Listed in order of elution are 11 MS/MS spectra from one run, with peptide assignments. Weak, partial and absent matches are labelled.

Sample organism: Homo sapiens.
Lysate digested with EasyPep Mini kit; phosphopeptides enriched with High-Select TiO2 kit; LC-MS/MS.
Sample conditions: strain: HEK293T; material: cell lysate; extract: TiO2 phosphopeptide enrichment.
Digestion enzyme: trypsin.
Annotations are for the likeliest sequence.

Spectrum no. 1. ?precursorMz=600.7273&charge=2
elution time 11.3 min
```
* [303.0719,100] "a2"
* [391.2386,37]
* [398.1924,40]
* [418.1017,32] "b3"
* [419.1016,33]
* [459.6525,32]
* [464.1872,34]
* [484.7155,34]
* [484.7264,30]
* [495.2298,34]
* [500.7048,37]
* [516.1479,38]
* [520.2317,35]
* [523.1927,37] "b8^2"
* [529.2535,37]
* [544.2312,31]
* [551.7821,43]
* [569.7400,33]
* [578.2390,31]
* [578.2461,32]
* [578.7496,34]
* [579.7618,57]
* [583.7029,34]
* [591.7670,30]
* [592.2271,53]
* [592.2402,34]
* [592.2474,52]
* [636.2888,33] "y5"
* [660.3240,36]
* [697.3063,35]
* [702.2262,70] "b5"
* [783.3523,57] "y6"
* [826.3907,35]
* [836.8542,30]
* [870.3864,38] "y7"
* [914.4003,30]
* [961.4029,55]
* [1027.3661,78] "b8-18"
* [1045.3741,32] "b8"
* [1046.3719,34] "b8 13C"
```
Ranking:
#1 SY(ph)SFHQSQH, probability 95%

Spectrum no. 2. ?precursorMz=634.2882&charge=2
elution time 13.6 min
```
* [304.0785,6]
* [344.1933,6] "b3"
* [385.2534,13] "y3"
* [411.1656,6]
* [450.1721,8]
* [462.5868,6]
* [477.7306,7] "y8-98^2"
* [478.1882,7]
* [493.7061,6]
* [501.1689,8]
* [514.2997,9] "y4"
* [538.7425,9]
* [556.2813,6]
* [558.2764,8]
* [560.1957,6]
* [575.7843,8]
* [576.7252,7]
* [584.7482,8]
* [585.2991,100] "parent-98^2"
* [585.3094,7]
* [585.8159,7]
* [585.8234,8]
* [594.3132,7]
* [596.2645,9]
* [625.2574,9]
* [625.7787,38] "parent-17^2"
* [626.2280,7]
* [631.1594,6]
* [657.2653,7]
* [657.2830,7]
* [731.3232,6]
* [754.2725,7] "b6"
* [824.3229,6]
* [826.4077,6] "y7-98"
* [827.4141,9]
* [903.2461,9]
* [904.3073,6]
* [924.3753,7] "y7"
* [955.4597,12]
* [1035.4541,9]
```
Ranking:
#1 SKQS(ph)QDEPLR, probability 60%

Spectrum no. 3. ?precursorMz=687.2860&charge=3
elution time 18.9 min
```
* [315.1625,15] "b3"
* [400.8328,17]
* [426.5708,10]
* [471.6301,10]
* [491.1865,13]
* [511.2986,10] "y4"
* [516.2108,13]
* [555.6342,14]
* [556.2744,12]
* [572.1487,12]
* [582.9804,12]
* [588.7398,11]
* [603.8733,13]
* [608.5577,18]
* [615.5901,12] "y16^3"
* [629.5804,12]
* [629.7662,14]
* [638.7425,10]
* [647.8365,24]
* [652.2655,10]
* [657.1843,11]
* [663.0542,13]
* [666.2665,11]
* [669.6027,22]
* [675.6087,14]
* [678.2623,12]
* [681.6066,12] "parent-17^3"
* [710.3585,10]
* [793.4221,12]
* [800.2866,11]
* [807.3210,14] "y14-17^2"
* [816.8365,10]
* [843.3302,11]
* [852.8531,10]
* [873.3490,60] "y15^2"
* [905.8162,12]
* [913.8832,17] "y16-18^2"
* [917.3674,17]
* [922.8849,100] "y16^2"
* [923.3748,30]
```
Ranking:
#1 SQVN(deam)GEAGS(ph)YEMTNQHVK, probability 25%
#2 SQVNGEAGS(ph)YEMTN(deam)QHVK, probability 5%

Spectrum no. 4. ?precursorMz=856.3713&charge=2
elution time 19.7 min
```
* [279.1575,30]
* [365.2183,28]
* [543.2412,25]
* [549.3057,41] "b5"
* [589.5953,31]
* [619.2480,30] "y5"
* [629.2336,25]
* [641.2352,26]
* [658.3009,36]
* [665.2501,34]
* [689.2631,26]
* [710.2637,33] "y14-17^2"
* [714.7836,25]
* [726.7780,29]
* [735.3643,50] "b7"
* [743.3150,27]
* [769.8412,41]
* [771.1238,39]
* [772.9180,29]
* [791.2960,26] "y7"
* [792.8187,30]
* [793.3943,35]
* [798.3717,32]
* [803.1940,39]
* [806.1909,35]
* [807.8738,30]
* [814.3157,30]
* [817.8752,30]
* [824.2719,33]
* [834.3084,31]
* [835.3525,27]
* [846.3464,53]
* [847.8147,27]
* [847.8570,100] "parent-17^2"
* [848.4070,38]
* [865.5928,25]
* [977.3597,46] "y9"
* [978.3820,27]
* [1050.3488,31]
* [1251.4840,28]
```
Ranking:
#1 KFSVSGEGEGDATY(ph)GK, probability 50%

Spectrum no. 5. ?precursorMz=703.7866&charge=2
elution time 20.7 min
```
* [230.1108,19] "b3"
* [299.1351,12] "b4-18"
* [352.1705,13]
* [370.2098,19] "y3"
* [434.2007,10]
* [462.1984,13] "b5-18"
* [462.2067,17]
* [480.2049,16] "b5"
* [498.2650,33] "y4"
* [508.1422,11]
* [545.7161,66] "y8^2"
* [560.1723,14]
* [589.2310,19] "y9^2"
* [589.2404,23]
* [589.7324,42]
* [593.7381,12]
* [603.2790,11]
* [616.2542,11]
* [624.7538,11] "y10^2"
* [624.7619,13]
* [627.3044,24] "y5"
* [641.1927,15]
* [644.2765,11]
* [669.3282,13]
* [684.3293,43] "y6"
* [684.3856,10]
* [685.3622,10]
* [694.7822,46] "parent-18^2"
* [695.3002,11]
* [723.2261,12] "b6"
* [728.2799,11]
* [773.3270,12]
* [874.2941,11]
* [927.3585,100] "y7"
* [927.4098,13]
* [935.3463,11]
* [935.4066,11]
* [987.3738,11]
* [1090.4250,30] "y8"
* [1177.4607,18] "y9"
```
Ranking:
#1 TGASYY(ph)GEQTLH, probability 99%

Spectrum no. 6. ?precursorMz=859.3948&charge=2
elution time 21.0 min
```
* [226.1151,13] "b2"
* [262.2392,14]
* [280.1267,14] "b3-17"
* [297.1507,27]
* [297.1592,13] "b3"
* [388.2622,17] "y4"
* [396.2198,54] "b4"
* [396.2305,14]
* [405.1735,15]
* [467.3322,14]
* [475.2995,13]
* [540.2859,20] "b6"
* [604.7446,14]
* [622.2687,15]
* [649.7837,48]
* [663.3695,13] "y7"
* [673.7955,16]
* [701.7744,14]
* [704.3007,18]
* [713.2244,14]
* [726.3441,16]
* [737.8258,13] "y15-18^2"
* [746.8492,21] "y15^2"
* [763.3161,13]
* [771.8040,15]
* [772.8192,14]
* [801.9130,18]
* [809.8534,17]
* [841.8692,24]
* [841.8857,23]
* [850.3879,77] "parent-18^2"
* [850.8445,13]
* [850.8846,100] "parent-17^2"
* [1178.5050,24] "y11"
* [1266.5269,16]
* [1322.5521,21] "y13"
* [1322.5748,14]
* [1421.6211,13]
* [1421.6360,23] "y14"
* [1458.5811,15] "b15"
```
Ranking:
#1 PQAVGSSNY(ph)ASTSAGLK, probability 45%

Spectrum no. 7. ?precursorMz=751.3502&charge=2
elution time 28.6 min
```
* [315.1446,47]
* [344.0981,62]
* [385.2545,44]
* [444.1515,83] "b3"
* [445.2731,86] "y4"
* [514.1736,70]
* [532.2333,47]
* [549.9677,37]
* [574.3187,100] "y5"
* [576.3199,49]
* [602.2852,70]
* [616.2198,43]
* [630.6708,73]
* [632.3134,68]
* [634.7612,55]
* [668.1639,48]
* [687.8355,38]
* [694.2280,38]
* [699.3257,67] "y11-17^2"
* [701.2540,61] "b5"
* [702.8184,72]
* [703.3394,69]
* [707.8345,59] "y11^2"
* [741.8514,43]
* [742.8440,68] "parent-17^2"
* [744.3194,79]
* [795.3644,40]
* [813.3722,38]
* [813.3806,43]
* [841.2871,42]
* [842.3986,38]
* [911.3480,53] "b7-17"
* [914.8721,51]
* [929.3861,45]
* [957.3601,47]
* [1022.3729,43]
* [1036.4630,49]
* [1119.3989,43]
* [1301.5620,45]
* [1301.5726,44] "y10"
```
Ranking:
#1 SLY(ph)QENLEAQVK, probability 99%

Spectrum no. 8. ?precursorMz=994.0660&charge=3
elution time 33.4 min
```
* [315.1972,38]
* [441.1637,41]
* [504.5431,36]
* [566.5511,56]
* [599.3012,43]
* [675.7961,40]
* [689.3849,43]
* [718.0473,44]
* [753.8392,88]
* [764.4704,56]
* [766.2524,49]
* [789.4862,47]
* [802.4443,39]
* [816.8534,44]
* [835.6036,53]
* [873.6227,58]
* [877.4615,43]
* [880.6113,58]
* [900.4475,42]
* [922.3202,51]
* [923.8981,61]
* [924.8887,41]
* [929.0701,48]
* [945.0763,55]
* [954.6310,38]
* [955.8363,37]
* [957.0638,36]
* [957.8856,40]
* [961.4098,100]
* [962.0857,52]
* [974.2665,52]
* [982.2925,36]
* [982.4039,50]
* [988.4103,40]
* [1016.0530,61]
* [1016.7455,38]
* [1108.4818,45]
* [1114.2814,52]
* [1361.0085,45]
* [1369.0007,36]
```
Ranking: no confident match

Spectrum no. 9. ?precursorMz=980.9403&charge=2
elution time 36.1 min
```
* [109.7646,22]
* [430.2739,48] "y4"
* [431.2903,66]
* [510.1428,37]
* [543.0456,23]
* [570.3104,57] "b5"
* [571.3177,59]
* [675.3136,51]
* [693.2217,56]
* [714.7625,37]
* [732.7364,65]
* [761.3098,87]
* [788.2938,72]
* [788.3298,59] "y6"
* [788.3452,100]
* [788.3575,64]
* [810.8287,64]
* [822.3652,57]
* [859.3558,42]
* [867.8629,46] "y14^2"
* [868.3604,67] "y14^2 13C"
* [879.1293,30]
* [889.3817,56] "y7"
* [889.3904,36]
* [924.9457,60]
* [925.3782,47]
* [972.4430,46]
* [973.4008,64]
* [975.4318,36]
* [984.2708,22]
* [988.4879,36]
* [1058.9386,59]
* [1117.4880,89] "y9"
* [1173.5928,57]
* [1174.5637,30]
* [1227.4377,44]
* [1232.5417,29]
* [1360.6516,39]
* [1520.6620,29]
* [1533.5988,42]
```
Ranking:
#1 ILVDEC(cam)NEVTDY(ph)AIAR, probability 75%

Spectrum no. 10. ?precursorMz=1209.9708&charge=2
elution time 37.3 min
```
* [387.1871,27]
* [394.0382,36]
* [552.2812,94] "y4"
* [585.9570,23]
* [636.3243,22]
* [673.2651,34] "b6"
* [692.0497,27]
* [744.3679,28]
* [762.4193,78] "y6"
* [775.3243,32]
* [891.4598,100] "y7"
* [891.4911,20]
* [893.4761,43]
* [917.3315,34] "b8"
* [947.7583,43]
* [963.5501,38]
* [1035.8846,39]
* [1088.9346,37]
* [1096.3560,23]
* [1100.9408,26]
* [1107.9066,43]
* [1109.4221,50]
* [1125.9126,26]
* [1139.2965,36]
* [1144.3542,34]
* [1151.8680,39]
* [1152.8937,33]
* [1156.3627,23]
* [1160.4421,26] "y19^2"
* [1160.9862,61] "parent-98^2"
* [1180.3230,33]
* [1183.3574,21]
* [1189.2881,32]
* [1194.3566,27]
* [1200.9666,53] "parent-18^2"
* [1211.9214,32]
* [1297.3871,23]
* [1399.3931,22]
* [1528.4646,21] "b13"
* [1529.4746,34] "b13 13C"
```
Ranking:
#1 VADEEEEDS(ph)DDDVEPITEFR, probability 85%

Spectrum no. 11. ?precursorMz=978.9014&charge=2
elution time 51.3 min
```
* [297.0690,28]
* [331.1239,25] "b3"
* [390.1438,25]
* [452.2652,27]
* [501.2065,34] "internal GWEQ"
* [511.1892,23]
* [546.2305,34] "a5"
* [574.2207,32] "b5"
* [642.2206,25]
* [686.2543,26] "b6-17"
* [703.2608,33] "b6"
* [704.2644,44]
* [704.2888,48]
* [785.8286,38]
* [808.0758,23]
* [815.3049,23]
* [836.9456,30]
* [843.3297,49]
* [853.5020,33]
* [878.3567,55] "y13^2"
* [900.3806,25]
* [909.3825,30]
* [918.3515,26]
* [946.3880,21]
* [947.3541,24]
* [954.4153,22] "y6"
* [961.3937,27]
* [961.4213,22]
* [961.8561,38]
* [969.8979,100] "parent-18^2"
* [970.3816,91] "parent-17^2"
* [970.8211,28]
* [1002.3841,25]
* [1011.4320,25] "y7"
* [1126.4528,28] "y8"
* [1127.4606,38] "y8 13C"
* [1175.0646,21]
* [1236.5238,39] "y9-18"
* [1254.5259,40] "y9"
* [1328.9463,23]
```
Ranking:
#1 NSEGWEQN(deam)GLY(ph)EFFR, probability 55%